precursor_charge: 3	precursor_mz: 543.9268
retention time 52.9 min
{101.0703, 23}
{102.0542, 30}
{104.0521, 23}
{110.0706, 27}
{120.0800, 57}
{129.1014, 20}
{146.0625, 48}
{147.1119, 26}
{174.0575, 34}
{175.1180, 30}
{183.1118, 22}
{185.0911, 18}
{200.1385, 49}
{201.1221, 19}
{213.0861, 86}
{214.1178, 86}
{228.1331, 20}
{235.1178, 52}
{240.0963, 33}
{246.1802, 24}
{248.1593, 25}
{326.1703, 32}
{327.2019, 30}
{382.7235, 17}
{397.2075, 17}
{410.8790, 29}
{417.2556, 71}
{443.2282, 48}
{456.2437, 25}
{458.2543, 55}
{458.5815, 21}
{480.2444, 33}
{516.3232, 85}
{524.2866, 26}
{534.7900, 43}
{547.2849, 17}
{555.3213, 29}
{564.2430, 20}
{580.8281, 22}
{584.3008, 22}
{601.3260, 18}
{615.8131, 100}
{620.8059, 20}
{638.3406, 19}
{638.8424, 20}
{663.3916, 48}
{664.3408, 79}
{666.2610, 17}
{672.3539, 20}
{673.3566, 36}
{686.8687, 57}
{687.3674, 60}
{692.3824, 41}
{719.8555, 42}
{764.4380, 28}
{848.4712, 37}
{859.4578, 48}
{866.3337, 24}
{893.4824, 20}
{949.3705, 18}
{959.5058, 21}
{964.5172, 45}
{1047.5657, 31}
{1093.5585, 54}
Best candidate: [+42.0106]-MEPHEAETFVNKR (confidence 99%)
Calculated monoisotopic mass: 1628.7617 Da | Mass error: -1.9 ppm | Matched intensity: 43% | Cleavages seen: 11 of 12 | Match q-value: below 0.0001 | Neutral mass: 1628.759 Da | Stretches of unproven order: N11-K12
What each peak is: imm. E = 102.0542, imm. M = 104.0521, imm. H = 110.0706, imm. F = 120.0800, a1+ = 146.0625, b1+ = 174.0575, y1+ = 175.1180, y6++ = 382.7235, y10+++ = 410.8790, y3+ = 417.2556, y11+++ = 443.2282, y4+ = 516.3232, y9++ = 547.2849, internal PHEAE = 564.2430, y10++ = 615.8131, y5+ = 663.3916, y11++ = 664.3408, y12-H2O++ = 719.8555, y6+ = 764.4380, b7+ = 866.3337, y7+ = 893.4824, b8-H2O+ = 949.3705, y8+ = 964.5172, y9+ = 1093.5585

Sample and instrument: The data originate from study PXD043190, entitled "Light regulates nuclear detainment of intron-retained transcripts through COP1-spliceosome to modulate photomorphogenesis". The sample under study is from Arabidopsis thaliana. Conditions of this sample: genotype: DCS2 overexpression (YFP tag); treatment: immunoprecipitation bait DCS2 (YFP tag). enzyme=trypsin. The instrument in this experiment was Orbitrap Fusion; ions were fragmented by HCD.